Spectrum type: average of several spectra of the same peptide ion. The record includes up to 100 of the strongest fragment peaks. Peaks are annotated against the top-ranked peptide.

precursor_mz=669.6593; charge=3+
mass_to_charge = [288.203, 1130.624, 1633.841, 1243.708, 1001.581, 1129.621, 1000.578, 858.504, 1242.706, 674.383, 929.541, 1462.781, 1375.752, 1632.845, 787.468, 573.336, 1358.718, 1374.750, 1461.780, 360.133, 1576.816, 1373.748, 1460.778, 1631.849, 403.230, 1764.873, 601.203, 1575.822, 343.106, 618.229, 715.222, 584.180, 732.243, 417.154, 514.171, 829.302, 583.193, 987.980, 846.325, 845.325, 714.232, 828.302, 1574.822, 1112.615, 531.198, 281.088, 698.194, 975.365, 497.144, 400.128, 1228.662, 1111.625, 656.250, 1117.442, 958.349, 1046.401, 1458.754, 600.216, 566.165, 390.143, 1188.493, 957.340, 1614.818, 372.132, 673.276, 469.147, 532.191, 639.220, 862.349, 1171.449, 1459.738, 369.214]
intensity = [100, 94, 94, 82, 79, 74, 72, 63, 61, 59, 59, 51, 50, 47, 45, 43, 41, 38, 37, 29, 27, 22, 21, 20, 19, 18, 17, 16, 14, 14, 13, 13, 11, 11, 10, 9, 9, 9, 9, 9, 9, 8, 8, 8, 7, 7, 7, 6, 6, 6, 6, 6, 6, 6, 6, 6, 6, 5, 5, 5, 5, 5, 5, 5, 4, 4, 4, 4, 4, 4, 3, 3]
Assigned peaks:
y2 +LR: 288.203
y3 +D: 403.230
y5 +GL: 573.336
y6 +T: 674.383
y7 +L: 787.468
y8 +A: 858.504
y9 +A: 929.541
y10 +A: 1000.578
y11 +E: 1129.621
y12 +L: 1242.706
b3 +NNM: 360.133
b4 +G: 417.154
b5 +N: 531.198
b6 +S: 618.229
y14-H2O: 1458.754
y14-NH3: 1459.738
b3-NH3: 343.106
b4-NH3: 400.128
b5-NH3: 514.171
b6-H2O: 600.216
b6-NH3: 601.203
int(MGNS): 390.143
y10 isotope: 1001.581
y11 isotope: 1130.624
y12 isotope: 1243.708
ID: NNMGNSM(ox)LEAAALTGLDLR
Confidence: confident
Close rivals: nothing close
Molecular formula: C81H139N25O30S2 | Stretches of unproven order: N1-M3, G15-L16, L18-R19

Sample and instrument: organism=Escherichia coli. Fragmentation was done with HCD.